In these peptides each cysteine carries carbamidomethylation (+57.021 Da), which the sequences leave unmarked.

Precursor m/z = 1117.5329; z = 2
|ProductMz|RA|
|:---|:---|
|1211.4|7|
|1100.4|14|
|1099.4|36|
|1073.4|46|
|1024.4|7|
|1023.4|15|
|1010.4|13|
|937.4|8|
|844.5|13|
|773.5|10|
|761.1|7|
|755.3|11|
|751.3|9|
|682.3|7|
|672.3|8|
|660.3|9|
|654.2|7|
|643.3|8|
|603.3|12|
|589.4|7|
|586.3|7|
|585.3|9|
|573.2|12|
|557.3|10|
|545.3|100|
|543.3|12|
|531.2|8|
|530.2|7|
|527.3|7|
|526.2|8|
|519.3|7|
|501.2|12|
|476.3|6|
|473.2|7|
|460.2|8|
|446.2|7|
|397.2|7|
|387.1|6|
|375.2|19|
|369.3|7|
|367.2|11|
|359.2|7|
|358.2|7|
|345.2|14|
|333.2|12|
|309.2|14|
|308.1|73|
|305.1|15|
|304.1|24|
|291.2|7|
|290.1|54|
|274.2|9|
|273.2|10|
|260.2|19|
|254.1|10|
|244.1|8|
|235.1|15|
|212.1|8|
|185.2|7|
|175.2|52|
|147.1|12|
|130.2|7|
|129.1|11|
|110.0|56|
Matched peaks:
147.1: y(1)
260.2: y(2)
359.2: y(3)
531.2: y(5)
1211.4: y(11)
308.1: b(3)
519.3: b(5)
682.3: b(6)
1023.4: b(9)
129.1: y(1)-H2O
290.1: b(3)-H2O
387.1: b(4)-H2O
501.2: b(5)-H2O
110.0: H immonium
1024.4: b(9) 13C
Proposed sequence: GIHPNYVEITATCSCGN(+0.98)VIK [very low, 30%] / none of these [medium, 70%]
Observed mass: 2233.051 Da

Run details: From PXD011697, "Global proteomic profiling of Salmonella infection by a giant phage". In terms of species, the sample is from Salmonella phage SPN3US. The sample: material: cells; medium: M9CA medium with glucose. The peptides come from proteins digested with trypsin. MS/MS acquired on Orbitrap Fusion Lumos. The fragment scans are low resolution (about ±0.5 m/z).